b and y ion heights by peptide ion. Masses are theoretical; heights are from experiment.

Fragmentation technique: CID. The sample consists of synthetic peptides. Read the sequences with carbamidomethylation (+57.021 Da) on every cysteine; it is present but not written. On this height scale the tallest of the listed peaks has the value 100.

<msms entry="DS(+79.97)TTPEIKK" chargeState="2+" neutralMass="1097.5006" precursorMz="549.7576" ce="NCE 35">
<ms2>
<peak mass_to_charge="275.21" y="5" assignment="y2"/>
<peak mass_to_charge="283.03" y="2" assignment="b2"/>
<peak mass_to_charge="384.08" y="2" assignment="b3"/>
<peak mass_to_charge="388.29" y="16" assignment="y3"/>
<peak mass_to_charge="408.74" y="14" assignment="y7++"/>
<peak mass_to_charge="485.13" y="9" assignment="b4"/>
<peak mass_to_charge="492.24" y="100" assignment="y8++"/>
<peak mass_to_charge="517.33" y="8" assignment="y4"/>
<peak mass_to_charge="614.39" y="49" assignment="y5"/>
<peak mass_to_charge="711.22" y="5" assignment="b6"/>
<peak mass_to_charge="715.43" y="13" assignment="y6"/>
<peak mass_to_charge="816.48" y="5" assignment="y7"/>
<peak mass_to_charge="824.31" y="2" assignment="b7"/>
<peak mass_to_charge="952.40" y="2" assignment="b8"/>
</ms2>
</msms>

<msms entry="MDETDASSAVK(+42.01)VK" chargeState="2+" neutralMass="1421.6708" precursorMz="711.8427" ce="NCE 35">
<ms2>
<peak mass_to_charge="246.18" y="12" assignment="y2"/>
<peak mass_to_charge="247.07" y="12" assignment="b2"/>
<peak mass_to_charge="376.12" y="15" assignment="b3"/>
<peak mass_to_charge="416.29" y="74" assignment="y3"/>
<peak mass_to_charge="473.76" y="2" assignment="y9++"/>
<peak mass_to_charge="477.16" y="17" assignment="b4"/>
<peak mass_to_charge="515.36" y="47" assignment="y4"/>
<peak mass_to_charge="524.29" y="2" assignment="y10++"/>
<peak mass_to_charge="586.39" y="36" assignment="y5"/>
<peak mass_to_charge="589.26" y="19" assignment="b11++"/>
<peak mass_to_charge="592.19" y="34" assignment="b5"/>
<peak mass_to_charge="638.79" y="51" assignment="b12++"/>
<peak mass_to_charge="646.32" y="9" assignment="y12++"/>
<peak mass_to_charge="663.23" y="36" assignment="b6"/>
<peak mass_to_charge="673.42" y="62" assignment="y6"/>
<peak mass_to_charge="750.26" y="22" assignment="b7"/>
<peak mass_to_charge="760.46" y="100" assignment="y7"/>
<peak mass_to_charge="831.49" y="60" assignment="y8"/>
<peak mass_to_charge="837.29" y="8" assignment="b8"/>
<peak mass_to_charge="908.33" y="20" assignment="b9"/>
<peak mass_to_charge="946.52" y="51" assignment="y9"/>
<peak mass_to_charge="1007.40" y="36" assignment="b10"/>
<peak mass_to_charge="1047.57" y="40" assignment="y10"/>
<peak mass_to_charge="1176.61" y="16" assignment="y11"/>
<peak mass_to_charge="1177.50" y="26" assignment="b11"/>
<peak mass_to_charge="1276.57" y="37" assignment="b12"/>
<peak mass_to_charge="1291.64" y="2" assignment="y12"/>
</ms2>
</msms>

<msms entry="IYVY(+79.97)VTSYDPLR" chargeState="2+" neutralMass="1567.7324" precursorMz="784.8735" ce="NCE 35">
<ms2>
<peak mass_to_charge="277.15" y="14" assignment="b2"/>
<peak mass_to_charge="288.20" y="2" assignment="y2"/>
<peak mass_to_charge="376.22" y="10" assignment="b3"/>
<peak mass_to_charge="385.26" y="64" assignment="y3"/>
<peak mass_to_charge="426.22" y="2" assignment="y7++"/>
<peak mass_to_charge="475.75" y="2" assignment="y8++"/>
<peak mass_to_charge="500.28" y="100" assignment="y4"/>
<peak mass_to_charge="597.27" y="2" assignment="y9++"/>
<peak mass_to_charge="619.25" y="37" assignment="b4"/>
<peak mass_to_charge="646.80" y="94" assignment="y10++"/>
<peak mass_to_charge="663.35" y="47" assignment="y5"/>
<peak mass_to_charge="718.32" y="40" assignment="b5"/>
<peak mass_to_charge="728.33" y="29" assignment="y11++"/>
<peak mass_to_charge="750.38" y="71" assignment="y6"/>
<peak mass_to_charge="819.37" y="27" assignment="b6"/>
<peak mass_to_charge="851.43" y="73" assignment="y7"/>
<peak mass_to_charge="906.40" y="16" assignment="b7"/>
<peak mass_to_charge="950.49" y="51" assignment="y8"/>
<peak mass_to_charge="1069.46" y="54" assignment="b8"/>
<peak mass_to_charge="1184.49" y="31" assignment="b9"/>
<peak mass_to_charge="1193.52" y="44" assignment="y9"/>
<peak mass_to_charge="1281.54" y="1" assignment="b10"/>
<peak mass_to_charge="1292.59" y="39" assignment="y10"/>
<peak mass_to_charge="1394.63" y="8" assignment="b11"/>
</ms2>
</msms>

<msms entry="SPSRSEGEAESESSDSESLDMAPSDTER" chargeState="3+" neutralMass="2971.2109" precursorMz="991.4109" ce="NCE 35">
<ms2>
<peak mass_to_charge="405.21" y="2" assignment="y3"/>
<peak mass_to_charge="520.24" y="1" assignment="y4"/>
<peak mass_to_charge="607.27" y="2" assignment="y5"/>
<peak mass_to_charge="644.30" y="4" assignment="b6"/>
<peak mass_to_charge="704.32" y="100" assignment="y6"/>
<peak mass_to_charge="768.31" y="3" assignment="b15++"/>
<peak mass_to_charge="775.36" y="40" assignment="y7"/>
<peak mass_to_charge="776.83" y="13" assignment="y14++"/>
<peak mass_to_charge="811.82" y="4" assignment="b16++"/>
<peak mass_to_charge="830.36" y="4" assignment="b8"/>
<peak mass_to_charge="863.86" y="2" assignment="y16++"/>
<peak mass_to_charge="876.35" y="12" assignment="b17++"/>
<peak mass_to_charge="901.40" y="5" assignment="b9"/>
<peak mass_to_charge="906.40" y="18" assignment="y8"/>
<peak mass_to_charge="919.86" y="5" assignment="b18++"/>
<peak mass_to_charge="928.38" y="2" assignment="y17++"/>
<peak mass_to_charge="971.89" y="5" assignment="y18++"/>
<peak mass_to_charge="976.40" y="12" assignment="b19++"/>
<peak mass_to_charge="1021.43" y="25" assignment="y9"/>
<peak mass_to_charge="1030.44" y="8" assignment="b10"/>
<peak mass_to_charge="1033.92" y="28" assignment="b20++"/>
<peak mass_to_charge="1099.44" y="30" assignment="b21++"/>
<peak mass_to_charge="1117.48" y="17" assignment="b11"/>
<peak mass_to_charge="1134.51" y="47" assignment="y10"/>
<peak mass_to_charge="1136.46" y="4" assignment="y21++"/>
<peak mass_to_charge="1183.48" y="2" assignment="b23++"/>
<peak mass_to_charge="1221.54" y="12" assignment="y11"/>
<peak mass_to_charge="1227.00" y="1" assignment="b24++"/>
<peak mass_to_charge="1246.52" y="4" assignment="b12"/>
<peak mass_to_charge="1284.51" y="2" assignment="b25++"/>
<peak mass_to_charge="1333.55" y="2" assignment="b13"/>
<peak mass_to_charge="1335.04" y="1" assignment="b26++"/>
<peak mass_to_charge="1350.58" y="3" assignment="y12"/>
<peak mass_to_charge="1394.57" y="1" assignment="y26++"/>
<peak mass_to_charge="1399.56" y="1" assignment="b27++"/>
<peak mass_to_charge="1420.58" y="2" assignment="b14"/>
<peak mass_to_charge="1437.62" y="3" assignment="y13"/>
<peak mass_to_charge="1535.61" y="3" assignment="b15"/>
<peak mass_to_charge="1552.64" y="1" assignment="y14"/>
</ms2>
</msms>